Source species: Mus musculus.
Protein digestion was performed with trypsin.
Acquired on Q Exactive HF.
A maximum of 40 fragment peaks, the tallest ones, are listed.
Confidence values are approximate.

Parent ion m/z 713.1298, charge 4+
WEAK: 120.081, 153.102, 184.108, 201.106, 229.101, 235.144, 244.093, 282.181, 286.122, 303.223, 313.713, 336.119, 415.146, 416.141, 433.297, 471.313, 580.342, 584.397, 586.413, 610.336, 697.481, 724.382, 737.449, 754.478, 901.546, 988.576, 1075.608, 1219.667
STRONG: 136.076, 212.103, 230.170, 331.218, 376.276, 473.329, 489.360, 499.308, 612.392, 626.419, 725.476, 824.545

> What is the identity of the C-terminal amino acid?
Lysine, symbol K.

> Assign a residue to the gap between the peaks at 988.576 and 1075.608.
A residue mass of 87.032, that of serine (S), matches the observed gap of 87.032.

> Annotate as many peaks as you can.
b(4) (612.392), b(5) (725.476), y(1) (376.276), immonium Y (136.076), tag ion (230.170), b(3) (499.308), y(2) (489.360), y(3) (626.419), b(1) (331.218), b(6) (824.545), a(4) (584.397), immonium F (120.081), y(11)^2 (724.382), internal DQ (244.093), internal PM-28 (201.106), y(9)^2 (610.336), a(5) (697.481), y(4) (754.478), a(3) (471.313), internal YGD (336.119), internal PMG (286.122), internal PM (229.101), a(1) (303.223), y(6) (988.576), y(7) (1075.608), y(5) (901.546), y(3)^2 (313.713), y(4)-17 (737.449), y(9) (1219.667), internal PAL (282.181), internal GDQD (416.141)

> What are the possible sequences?
(tmt)-TPALIVYGDQDPMGSSSFQHLK(tmt), probability 0.99

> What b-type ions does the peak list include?
b1, b3, b4, b5 and b6.

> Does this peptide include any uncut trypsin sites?
It has none.